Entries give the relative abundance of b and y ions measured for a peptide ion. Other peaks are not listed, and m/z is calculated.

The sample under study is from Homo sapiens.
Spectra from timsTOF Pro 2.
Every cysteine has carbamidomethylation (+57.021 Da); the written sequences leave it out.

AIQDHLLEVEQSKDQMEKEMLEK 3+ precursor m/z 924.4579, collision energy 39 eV
> 520.280=554 <y(4)>
> 678.357=270 <b(6)>
> 791.441=716 <b(7)>
> 867.936=554 <b(15)++>
> 920.484=284 <b(8)>
> 926.445=527 <y(15)++>
> 1019.552=729 <b(9)>
> 1037.501=1000 <y(8)>
> 1047.508=149 <y(17)++>
> 1104.050=689 <y(18)++>
> 1148.595=284 <b(10)>
> 1248.609=514 <b(21)++>
> 1276.653=135 <b(11)>
> 1280.586=338 <y(10)>

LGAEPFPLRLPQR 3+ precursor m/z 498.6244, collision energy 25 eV
> 371.193=310 <b(4)>
> 400.230=253 <y(3)>
> 440.280=391 <y(7)++>
> 562.340=1000 <y(9)++>
> 626.862=632 <y(10)++>
> 662.380=437 <y(11)++>
> 690.891=552 <y(12)++>

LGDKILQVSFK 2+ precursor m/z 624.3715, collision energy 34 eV
> 294.181=443 <y(2)>
> 381.213=348 <y(3)>
> 414.235=293 <b(4)>
> 480.282=791 <y(4)>
> 527.319=672 <b(5)>
> 608.340=154 <y(5)>
> 640.403=1000 <b(6)>
> 721.424=647 <y(6)>
> 768.461=289 <b(7)>
> 834.508=338 <y(7)>
> 867.530=55 <b(8)>
> 954.562=50 <b(9)>
> 962.603=124 <y(8)>
> 1077.630=65 <y(9)>
> 1134.652=403 <y(10)>